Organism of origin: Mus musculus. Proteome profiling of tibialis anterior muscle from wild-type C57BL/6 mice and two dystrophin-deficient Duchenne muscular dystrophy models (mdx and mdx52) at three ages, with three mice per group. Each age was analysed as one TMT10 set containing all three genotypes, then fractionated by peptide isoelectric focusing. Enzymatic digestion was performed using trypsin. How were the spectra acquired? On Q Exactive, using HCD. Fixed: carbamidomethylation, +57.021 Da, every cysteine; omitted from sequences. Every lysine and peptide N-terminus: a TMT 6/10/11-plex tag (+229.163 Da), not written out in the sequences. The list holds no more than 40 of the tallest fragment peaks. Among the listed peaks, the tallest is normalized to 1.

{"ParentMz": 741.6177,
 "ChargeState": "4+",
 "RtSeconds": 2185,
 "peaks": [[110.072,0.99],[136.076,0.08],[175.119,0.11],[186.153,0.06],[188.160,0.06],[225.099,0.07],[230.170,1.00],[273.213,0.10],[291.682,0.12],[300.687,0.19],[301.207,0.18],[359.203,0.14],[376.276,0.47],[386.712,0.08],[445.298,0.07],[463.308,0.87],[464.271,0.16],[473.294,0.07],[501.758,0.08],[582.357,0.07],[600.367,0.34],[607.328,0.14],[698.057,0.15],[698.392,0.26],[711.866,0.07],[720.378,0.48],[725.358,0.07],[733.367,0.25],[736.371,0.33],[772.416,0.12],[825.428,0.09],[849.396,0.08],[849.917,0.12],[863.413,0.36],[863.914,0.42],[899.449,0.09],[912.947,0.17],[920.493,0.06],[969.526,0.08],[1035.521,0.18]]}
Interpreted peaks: 110.07 Imm-H, 136.08 Imm-Y, 225.10 int(HS), 230.17 tag ion, 273.21 a1, 291.68 y3-H2O^2, 300.69 y3^2, 301.21 b1, 376.28 y1, 386.71 y5^2, 445.30 y2-H2O, 463.31 y2, 464.27 b2, 501.76 y7^2, 582.36 y3-H2O, 600.37 y3, 607.33 b3, 725.36 b10^2, 736.37 b4, 772.42 y5, 863.41 b12^2, 863.91 b12^2 13C, 912.95 b13^2, 920.49 b6, 1035.52 b7
Proposed sequence: AYE(me)EIADEERFEVHTEGDHSK
Confidence in the match: highly likely
Chemical formula: C123[13C]8H197N31[15N]2O45
Monoisotopic mass: 2962.4350 Da
Share of listed intensity explained: 76%
Bond coverage: 14 of 20
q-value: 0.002
Protein: Myomesin 2 (Myom2, Q14BI5)
Organism: Mus musculus